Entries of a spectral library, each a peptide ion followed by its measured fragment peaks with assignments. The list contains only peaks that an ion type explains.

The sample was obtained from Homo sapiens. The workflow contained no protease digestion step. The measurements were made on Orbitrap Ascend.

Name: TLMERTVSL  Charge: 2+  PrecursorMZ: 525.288
132.102	4	y1
187.144	100	a2
201.123	3	y2-H2O
215.139	15	b2
219.134	14	y2
575.352	3	y5
631.322	4	b5
686.390	2	y6-H2O
704.399	15	y6
732.371	3	b6
803.444	3	a7
831.440	18	b7
900.458	3	b8-H2O
918.468	7	b8
948.523	4	y8
Probability: 99%

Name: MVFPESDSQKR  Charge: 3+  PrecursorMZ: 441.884
120.081	13	immonium F
175.119	9	y1
203.122	34	a2
425.203	52	y7++
518.305	9	y4
720.364	28	y6
849.406	21	y7
946.462	100	y8
1093.527	44	y9
Probability: 99%